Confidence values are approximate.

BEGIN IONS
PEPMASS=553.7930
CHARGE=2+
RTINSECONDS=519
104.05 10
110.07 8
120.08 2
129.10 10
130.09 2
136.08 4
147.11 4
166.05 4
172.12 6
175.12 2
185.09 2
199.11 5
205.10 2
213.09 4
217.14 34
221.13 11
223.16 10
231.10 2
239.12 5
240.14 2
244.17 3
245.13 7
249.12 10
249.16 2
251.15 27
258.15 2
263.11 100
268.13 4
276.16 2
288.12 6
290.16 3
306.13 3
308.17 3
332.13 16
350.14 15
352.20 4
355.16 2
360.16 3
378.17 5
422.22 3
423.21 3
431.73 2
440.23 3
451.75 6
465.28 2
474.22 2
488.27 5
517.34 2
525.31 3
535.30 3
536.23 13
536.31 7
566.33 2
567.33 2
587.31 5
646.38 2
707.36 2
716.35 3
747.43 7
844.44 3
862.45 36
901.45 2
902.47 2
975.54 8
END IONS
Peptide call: MIDTEKIEK (prob. 0.99)
Modifications: none
Formula: C47H83N11O17S
Theoretical neutral mass: 1105.5689 Da
Mass error: +2.3 ppm
Matched intensity: 30%
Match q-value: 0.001
Matched peaks:
immonium M: 104.05
y1-H2O: 129.10
y1-NH3: 130.09
y1: 147.11
a2: 217.14
b2: 245.13
y2-H2O: 258.15
y2: 276.16
b3: 360.16
y7²⁺: 431.73
DTEK internal: 474.22
y8²⁺: 488.27
y4: 517.34
y5: 646.38
y6: 747.43
y7-H2O: 844.44
y7: 862.45
y8: 975.54

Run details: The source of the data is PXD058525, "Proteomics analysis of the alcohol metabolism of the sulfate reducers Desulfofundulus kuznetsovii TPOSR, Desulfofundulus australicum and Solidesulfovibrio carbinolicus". Sample conditions: organism: Desulfofundulus kuznetsovii; strain: TPOSR; material: cells; genotype: wild type; treatment: electron donor: butanol; dose: 5 mM; medium: sulfate basal medium with cobalt and vitamin B12; time: mid-exponential phase; setting: 55 °C. Proteins were digested with trypsin. Run on Orbitrap Exploris 480, fragmented with HCD.